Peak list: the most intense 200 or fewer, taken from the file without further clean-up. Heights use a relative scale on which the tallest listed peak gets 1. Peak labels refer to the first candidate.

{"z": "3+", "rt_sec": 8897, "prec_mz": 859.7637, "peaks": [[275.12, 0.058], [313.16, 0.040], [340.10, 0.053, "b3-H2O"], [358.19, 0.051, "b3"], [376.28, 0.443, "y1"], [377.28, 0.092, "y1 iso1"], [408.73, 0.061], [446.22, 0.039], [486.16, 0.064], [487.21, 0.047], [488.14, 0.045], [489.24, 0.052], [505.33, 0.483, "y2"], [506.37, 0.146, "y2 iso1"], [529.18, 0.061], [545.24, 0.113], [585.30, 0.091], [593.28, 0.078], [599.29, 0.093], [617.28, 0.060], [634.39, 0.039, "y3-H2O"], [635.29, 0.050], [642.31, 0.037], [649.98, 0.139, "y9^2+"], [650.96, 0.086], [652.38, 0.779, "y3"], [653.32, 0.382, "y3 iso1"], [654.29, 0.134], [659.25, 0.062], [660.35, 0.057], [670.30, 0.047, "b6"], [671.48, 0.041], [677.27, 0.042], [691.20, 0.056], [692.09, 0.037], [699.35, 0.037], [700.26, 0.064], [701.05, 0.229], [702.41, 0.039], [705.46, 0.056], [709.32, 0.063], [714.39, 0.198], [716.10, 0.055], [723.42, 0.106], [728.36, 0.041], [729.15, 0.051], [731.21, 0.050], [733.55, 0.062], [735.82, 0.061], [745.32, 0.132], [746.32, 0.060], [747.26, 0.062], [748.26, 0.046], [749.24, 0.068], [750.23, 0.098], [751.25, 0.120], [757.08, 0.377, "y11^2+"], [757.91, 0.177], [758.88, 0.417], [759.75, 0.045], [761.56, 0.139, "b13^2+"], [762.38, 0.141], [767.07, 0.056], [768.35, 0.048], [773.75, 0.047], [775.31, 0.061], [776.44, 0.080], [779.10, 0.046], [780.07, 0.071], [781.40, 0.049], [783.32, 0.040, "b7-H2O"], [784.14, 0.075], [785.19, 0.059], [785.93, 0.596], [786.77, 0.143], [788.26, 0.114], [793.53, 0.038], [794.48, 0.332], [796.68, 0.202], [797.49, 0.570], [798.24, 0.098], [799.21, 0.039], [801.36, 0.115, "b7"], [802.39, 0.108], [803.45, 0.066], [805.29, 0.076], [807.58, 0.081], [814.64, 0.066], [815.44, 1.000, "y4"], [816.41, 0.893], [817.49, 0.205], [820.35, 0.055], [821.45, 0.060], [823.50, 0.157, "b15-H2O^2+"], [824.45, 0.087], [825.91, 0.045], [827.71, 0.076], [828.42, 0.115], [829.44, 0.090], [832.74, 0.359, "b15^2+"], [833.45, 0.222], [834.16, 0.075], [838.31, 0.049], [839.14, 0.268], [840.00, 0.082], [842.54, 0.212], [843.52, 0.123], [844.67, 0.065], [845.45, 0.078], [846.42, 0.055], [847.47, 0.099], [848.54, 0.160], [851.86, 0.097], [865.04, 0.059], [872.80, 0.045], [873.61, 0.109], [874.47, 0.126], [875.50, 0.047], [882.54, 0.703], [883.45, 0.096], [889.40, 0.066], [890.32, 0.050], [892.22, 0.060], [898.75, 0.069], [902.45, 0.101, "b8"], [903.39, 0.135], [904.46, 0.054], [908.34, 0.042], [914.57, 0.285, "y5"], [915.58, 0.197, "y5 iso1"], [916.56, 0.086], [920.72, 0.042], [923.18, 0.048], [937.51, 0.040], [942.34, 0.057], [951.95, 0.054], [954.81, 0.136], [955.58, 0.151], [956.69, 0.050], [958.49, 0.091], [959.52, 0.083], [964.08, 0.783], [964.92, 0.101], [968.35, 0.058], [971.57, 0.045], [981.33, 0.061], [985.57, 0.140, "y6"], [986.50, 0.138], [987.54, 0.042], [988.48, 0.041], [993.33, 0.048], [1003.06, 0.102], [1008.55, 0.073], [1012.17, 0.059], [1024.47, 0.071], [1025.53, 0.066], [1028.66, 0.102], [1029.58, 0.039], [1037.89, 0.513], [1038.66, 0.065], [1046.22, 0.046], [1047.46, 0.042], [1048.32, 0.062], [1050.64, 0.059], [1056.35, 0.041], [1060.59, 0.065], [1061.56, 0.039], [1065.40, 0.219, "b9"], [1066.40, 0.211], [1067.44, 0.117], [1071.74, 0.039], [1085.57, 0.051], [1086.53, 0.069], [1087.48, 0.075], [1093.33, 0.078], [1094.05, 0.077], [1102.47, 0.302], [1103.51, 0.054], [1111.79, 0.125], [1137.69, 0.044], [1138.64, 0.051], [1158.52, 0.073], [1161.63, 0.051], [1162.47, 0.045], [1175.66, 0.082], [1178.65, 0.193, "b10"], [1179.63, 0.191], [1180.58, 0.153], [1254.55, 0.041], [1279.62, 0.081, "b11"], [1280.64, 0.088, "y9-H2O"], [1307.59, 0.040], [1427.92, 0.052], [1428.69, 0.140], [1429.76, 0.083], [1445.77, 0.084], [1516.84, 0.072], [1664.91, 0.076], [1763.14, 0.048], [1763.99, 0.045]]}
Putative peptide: ELDPTNMTYITNQAAVYFEK(tmt)
Posterior probability: 99%
PTMs: a TMT 6/10/11-plex tag on K20 | Formula: C113[13C]4H178N25[15N]O37S | Calculated mass: 2576.2671 Da | Backbone bonds with an ion: 14 of 19 | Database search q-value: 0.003 | Organism: Homo sapiens | Residues the ladder does not order: E1-D3, P4-N6, N12-Q13

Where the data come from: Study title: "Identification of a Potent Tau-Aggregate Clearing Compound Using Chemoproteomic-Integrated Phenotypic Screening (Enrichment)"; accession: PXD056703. The sample was sourced from Homo sapiens. Sample conditions: strain: SH-SY5Y; material: cell lysate; extract: streptavidin enrichment of probe-labelled proteins. Cleavage enzyme: trypsin. Spectra were acquired by CID fragmentation; the instrument was Orbitrap Fusion Lumos. Expect fragment mass errors of up to 0.5 m/z.